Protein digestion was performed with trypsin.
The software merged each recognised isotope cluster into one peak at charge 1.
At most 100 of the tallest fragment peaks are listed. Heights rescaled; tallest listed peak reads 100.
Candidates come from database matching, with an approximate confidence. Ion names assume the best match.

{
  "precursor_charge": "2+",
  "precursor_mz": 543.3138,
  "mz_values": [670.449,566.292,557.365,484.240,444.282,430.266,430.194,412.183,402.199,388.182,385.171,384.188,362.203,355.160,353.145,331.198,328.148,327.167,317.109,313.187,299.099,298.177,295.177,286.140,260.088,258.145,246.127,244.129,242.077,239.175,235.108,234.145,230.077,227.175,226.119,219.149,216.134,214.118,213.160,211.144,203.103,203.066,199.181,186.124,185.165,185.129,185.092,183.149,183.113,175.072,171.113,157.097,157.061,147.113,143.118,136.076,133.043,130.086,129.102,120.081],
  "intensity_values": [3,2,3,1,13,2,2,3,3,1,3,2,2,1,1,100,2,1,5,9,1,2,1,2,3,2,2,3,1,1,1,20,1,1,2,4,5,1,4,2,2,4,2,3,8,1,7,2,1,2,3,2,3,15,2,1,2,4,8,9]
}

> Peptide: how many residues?
Peptide length = 10 residues.

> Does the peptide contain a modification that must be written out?
None to report.

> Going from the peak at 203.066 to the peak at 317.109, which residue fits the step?
Spacing 114.043 -> asparagine (N), residue mass 114.043.

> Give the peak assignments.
{"y1-18": 129.102, "y1-17": 130.086, "y1": 147.113, "a2": 175.072, "b2": 203.066, "y2-18": 216.134, "y2": 234.145, "int. PLS": 298.177, "b3-18": 299.099, "b3": 317.109, "y4": 444.282, "y5": 557.365, "y6": 670.449}

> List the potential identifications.
SDNVLLPLSK [strong]

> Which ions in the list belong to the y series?
y1, y2, y4, y5 and y6.

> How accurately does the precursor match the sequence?
Calculation gives m/z 543.3137, hence an error of +0.2 ppm.